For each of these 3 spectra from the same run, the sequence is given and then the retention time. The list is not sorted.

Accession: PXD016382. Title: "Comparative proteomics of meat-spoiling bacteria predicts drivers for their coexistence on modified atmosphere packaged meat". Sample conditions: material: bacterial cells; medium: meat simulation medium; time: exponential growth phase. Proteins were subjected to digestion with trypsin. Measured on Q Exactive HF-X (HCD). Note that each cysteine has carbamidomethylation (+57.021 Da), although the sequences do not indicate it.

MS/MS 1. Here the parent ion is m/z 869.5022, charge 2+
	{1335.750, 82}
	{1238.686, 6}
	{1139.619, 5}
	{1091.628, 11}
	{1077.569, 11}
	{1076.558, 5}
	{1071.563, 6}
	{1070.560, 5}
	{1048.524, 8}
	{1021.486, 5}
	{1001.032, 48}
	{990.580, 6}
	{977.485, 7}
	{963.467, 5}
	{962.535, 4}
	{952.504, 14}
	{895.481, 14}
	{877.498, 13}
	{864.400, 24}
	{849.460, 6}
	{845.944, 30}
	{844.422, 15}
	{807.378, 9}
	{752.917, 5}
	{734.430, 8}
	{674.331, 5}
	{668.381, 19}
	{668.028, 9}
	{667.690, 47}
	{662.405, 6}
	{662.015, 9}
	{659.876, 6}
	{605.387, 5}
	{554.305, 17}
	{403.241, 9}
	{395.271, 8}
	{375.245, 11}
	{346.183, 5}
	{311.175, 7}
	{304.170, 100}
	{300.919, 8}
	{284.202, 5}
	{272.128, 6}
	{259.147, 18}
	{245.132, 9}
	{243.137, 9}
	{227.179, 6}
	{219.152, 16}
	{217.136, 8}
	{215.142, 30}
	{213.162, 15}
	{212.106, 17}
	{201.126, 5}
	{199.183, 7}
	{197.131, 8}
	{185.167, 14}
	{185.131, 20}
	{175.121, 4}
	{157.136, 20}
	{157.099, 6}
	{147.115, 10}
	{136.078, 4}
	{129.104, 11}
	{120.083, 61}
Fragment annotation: 147.115 = y1; 662.405 = y6; 877.498 = y8; 990.580 = y9; 1091.628 = y10; 1335.750 = y12; 668.381 = y12++; 157.099 = b2; 304.170 = b3; 403.241 = b4; 129.104 = a2; 375.245 = a4; 346.183 = internal PFT; 120.083 = F immonium
First choice: GVFVPFTLSQTGMIIK, near certain, 99%
Retention time: 63.1 min

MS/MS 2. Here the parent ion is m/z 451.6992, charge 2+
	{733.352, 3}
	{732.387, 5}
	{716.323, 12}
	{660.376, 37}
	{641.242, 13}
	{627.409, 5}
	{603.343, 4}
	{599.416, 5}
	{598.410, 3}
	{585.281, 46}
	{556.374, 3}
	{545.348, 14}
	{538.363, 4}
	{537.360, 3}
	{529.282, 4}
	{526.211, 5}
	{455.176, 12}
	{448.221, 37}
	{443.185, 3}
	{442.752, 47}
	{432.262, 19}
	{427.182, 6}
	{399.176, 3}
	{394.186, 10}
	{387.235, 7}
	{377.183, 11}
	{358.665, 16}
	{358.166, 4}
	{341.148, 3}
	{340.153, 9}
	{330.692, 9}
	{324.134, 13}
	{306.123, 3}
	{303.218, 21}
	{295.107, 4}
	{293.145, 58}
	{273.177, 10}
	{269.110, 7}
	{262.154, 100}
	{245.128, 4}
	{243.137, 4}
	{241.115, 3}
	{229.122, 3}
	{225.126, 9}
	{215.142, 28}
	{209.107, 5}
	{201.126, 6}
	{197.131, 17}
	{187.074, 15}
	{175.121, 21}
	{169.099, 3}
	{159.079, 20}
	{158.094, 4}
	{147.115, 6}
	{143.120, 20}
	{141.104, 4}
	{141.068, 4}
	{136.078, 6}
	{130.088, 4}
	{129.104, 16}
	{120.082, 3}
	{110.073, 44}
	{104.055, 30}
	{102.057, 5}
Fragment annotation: 175.121 = y1; 262.154 = y2; 377.183 = y3; 448.221 = y4; 585.281 = y5; 293.145 = y5++; 716.323 = y6; 358.665 = y6++; 394.186 = y7++; 187.074 = b2; 455.176 = b4; 526.211 = b5; 641.242 = b6; 158.094 = y1-NH3; 245.128 = y2-NH3; 159.079 = a2; 427.182 = a4; 443.185 = prec-NH3++; 209.107 = internal HA; 241.115 = internal MH-CO; 269.110 = internal MH; 324.134 = internal HAD; 104.055 = M immonium; 110.073 = H immonium
First choice: DAMHADSR, near certain, 99%
Retention time: 30.2 min

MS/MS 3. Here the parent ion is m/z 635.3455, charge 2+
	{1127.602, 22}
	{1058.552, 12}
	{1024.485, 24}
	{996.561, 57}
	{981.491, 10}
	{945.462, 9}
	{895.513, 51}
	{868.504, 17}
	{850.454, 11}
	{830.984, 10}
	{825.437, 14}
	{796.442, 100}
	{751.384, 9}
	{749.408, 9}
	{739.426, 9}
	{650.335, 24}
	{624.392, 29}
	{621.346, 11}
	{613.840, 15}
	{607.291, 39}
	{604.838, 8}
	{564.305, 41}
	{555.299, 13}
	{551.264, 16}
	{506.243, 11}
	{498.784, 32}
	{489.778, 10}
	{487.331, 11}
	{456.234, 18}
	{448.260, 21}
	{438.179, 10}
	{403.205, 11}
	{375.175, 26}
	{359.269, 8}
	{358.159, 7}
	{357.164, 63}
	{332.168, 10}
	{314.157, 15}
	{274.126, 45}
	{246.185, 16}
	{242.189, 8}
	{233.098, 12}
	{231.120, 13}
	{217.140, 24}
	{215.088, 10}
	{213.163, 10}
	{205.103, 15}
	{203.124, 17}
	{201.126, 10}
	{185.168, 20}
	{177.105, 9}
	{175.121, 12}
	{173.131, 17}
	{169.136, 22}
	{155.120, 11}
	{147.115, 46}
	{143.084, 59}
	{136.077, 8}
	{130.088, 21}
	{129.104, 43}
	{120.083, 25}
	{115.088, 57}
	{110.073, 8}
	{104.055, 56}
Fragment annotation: 147.115 = y1; 246.185 = y2; 359.269 = y3; 487.331 = y4; 624.392 = y5; 739.426 = y6; 796.442 = y7; 895.513 = y8; 448.260 = y8++; 996.561 = y9; 498.784 = y9++; 1127.602 = y10; 564.305 = y10++; 143.084 = b1; 274.126 = b2; 375.175 = b3; 129.104 = y1-H2O; 130.088 = y1-NH3; 489.778 = y9-H2O++; 555.299 = y10-H2O++; 357.164 = b3-H2O; 456.234 = b4-H2O; 115.088 = a1; 173.131 = internal TV-CO; 185.168 = internal LV-CO; 201.126 = internal TV; 205.103 = internal MT-CO; 213.163 = internal LV; 215.088 = internal MT-H2O; 233.098 = internal MT; 314.157 = internal MTV-H2O; 332.168 = internal MTV; 438.179 = internal GDHQ; 104.055 = M immonium; 110.073 = H immonium
First choice: (+43.01)-VMTVGDHQLVK, very likely, 90%
Retention time: 46.2 min